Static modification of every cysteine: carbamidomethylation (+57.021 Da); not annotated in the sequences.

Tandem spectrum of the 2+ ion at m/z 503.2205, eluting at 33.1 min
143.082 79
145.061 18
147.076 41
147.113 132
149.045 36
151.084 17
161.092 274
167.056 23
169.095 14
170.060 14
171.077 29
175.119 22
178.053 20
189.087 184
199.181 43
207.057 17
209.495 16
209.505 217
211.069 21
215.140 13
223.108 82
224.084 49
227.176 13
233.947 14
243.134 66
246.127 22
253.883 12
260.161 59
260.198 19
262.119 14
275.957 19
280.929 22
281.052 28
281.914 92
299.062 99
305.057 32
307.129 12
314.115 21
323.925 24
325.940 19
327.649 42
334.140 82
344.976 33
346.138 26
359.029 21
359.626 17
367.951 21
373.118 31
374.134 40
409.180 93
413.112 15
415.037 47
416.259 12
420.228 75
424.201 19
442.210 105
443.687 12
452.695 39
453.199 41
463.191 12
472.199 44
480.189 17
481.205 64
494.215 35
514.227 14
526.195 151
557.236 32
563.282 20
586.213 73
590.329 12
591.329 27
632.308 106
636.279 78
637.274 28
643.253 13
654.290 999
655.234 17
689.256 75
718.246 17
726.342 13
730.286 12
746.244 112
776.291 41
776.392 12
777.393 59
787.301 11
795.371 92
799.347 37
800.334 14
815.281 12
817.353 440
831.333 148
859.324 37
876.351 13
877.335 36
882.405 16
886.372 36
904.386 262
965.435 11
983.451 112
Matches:
1. TSYPDCIK with a sodium ion in place of a proton (+21.982 Da); the site is not settled [probable, 90%]
Neutral mass: 1004.426 Da
Assigned peaks: y(1) = 147.113; a(2) = 161.092; b(2)-18 = 171.077; b(2) = 189.087; y(2) = 260.198; y(5)^2 = 327.649; b(3)-18 = 334.140; y(6)^2 = 409.180; y(3) = 420.228; y(7)-18^2 = 443.687; y(7)^2 = 452.695; y(7)^2 isotope = 453.199; parent-18^2 = 494.215; y(4) = 557.236; b(5) = 586.213; y(5)-18 = 636.279; y(5) = 654.290; a(6) = 718.246; b(6) = 746.244; y(6)-18 = 799.347; y(6)-17 = 800.334; y(6) = 817.353; a(7) = 831.333; b(7) = 859.324; y(7)-18 = 886.372; y(7) = 904.386

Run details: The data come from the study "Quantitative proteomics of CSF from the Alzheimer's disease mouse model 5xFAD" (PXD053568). Biological source: Mus musculus. Digestion: trypsin. Acquisition details: instrument Q Exactive HF, fragmentation HCD.